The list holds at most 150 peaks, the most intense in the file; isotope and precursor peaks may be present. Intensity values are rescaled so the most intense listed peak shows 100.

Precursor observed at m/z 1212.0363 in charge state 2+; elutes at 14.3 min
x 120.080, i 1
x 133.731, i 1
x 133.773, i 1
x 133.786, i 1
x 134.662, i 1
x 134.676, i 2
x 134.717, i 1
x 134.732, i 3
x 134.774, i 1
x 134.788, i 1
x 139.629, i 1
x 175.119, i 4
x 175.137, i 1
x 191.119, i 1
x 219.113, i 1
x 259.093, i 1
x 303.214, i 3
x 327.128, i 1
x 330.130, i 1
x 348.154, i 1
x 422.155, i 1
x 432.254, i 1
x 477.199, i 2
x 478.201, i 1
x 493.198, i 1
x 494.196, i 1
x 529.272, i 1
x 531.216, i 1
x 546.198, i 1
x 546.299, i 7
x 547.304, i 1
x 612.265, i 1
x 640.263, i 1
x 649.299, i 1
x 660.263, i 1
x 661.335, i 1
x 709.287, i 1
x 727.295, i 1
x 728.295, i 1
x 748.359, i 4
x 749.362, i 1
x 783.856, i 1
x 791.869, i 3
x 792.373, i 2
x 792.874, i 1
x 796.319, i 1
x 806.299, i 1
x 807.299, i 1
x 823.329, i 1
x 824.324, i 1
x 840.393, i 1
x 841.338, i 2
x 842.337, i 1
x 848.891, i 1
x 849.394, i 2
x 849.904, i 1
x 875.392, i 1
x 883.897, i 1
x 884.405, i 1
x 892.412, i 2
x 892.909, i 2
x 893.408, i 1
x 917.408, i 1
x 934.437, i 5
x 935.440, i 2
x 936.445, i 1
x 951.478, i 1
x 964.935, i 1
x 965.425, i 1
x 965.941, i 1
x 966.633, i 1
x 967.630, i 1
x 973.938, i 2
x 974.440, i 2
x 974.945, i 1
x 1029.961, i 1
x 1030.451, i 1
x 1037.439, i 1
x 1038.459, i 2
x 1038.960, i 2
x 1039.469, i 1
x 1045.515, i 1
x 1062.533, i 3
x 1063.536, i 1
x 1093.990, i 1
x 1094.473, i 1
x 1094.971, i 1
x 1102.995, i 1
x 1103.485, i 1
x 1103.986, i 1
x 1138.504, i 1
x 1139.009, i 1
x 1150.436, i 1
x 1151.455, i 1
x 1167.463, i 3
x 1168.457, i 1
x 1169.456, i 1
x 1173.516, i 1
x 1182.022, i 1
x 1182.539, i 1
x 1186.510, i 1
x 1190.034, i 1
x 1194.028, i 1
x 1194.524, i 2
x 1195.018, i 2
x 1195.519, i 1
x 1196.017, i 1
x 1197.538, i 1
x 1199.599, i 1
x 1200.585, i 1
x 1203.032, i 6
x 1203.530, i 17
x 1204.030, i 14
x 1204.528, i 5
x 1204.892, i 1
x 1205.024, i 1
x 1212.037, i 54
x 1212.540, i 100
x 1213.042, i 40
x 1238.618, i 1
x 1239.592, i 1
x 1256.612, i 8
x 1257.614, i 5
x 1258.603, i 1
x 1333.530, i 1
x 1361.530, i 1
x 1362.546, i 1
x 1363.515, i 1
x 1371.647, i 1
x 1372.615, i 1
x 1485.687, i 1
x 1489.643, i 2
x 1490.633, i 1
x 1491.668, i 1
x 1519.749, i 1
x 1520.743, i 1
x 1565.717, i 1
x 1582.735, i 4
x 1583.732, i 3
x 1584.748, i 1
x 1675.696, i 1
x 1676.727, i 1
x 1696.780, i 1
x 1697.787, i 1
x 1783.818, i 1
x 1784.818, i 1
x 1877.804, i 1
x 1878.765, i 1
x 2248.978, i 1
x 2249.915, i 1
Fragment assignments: 175.119 y1, 303.214 y2, 432.254 y3, 546.299 y4, 661.335 y5, 748.359 y6, 934.437 y7, 1062.533 y8, 1199.599 y9, 1256.612 y10, 1371.647 y11, 1485.687 y12, 1582.735 y13, 791.869 y13²⁺, 1696.780 y14, 848.891 y14²⁺, 1783.818 y15, 892.412 y15²⁺, 973.938 y16²⁺, 1038.459 y17²⁺, 1102.995 y18²⁺, 1138.504 y19²⁺, 219.113 b2, 348.154 b3, 477.199 b4, 640.263 b5, 727.295 b6, 841.338 b7, 1167.463 b10, 1361.530 b12, 1489.643 b13, 1675.696 b14, 1877.804 b16, 2248.978 b19, 529.272 y4-NH3, 917.408 y7-NH3, 1045.515 y8-NH3, 1238.618 y10-H2O, 1239.592 y10-NH3, 1565.717 y13-NH3, 840.393 y14-NH3²⁺, 883.897 y15-NH3²⁺, 964.935 y16-H2O²⁺, 1029.961 y17-NH3²⁺, 1093.990 y18-H2O²⁺, 1094.473 y18-NH3²⁺, 709.287 b6-H2O, 823.329 b7-H2O, 824.324 b7-NH3, 1150.436 b10-NH3, 191.119 a2, 612.265 a5, 1203.032 precursor-H2O²⁺, 1203.530 precursor-NH3²⁺, 1212.037 precursor²⁺, 259.093 int. EE, 327.128 int. PND, 330.130 int. AEE, 422.155 int. EEY, 120.080 immonium F, 478.201 b4 iso1, 547.304 y4 iso1, 728.295 b6 iso1, 749.362 y6 iso1, 792.373 y13²⁺ iso1, 792.874 y13²⁺ iso2, 842.337 b7 iso1, 849.394 y14²⁺ iso1, 884.405 y15-NH3²⁺ iso1, 892.909 y15²⁺ iso1, 893.408 y15²⁺ iso2, 935.440 y7 iso1, 936.445 y7 iso2, 974.440 y16²⁺ iso1, 974.945 y16²⁺ iso2, 1038.960 y17²⁺ iso1, 1039.469 y17²⁺ iso2, 1063.536 y8 iso1, 1094.971 y18-NH3²⁺ iso1, 1139.009 y19²⁺ iso1, 1168.457 b10 iso1, 1169.456 b10 iso2, 1204.030 precursor-NH3²⁺ iso1, 1204.528 precursor-NH3²⁺ iso2, 1205.024 precursor-NH3²⁺ iso3, 1212.540 precursor²⁺ iso1, 1213.042 precursor²⁺ iso2, 1257.614 y10 iso1, 1583.732 y13 iso1, 1584.748 y13 iso2, 1697.787 y14 iso1, 1784.818 y15 iso1
Shortlist:
1. FAEEYSNPNDGHKWSDNEKR, 99%
Chemical formula: C104H147N31O37 | Calculated monoisotopic mass: 2422.0574 Da | Error: +0.3 ppm | Matched intensity: 90% | Backbone bonds with an ion: 19 of 19 | Species: Akkermansia muciniphila | Residues the ladder does not order: none

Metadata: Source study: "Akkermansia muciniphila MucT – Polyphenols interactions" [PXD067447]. The origin of the sample is Akkermansia muciniphila ATCC BAA-835. Sample details: strain: MucT (ATCC BAA-835); material: cells; medium: basal medium; treatment: vehicle control; time: 21 h. Enzyme used for proteolysis: trypsin. Fragment spectra were generated by HCD and measured on Orbitrap Exploris 480.